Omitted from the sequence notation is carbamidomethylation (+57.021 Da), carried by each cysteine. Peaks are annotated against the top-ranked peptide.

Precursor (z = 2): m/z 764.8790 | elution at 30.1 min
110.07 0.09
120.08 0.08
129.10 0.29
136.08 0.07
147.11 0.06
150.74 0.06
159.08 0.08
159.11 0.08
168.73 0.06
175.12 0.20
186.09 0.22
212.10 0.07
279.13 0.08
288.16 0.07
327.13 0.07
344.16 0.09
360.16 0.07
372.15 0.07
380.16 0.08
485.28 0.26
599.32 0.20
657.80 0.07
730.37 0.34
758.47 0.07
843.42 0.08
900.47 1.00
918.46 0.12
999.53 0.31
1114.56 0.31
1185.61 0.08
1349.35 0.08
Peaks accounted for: y9 = 900.47; y7 = 730.37; y10 = 999.53; y11 = 1114.56; y5 = 485.28; int AN = 186.09; y6 = 599.32; y1 = 175.12; b4 = 344.16; b2 = 159.08; y12 = 1185.61; int ANAD = 372.15; b3-H2O = 212.10; b4-NH3 = 327.13
Ranking:
  ASANADVGLMNPGGVR: firm, 99%
Molecular formula: C62H105N21O22S
Monoisotopic mass: 1527.7464 Da
Explained intensity: 69%
Bond coverage: 9 of 15
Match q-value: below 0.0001
Source protein: 5`-nucleotidase family protein (MXAN_5325, Q1D1J8)
Residues: 421-436
Organism: Myxococcus xanthus
Precursor neutral mass: 1527.743 Da
Order not fixed by the main ion series: A1-S2, A3-N4, G8-L9, P12-V15

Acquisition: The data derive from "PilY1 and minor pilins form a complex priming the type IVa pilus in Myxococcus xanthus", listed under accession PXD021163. Organism: Myxococcus xanthus DK 1622. Sample conditions: strain: DK1622 derivative. Enzyme: trypsin. Spectra were acquired on Q Exactive.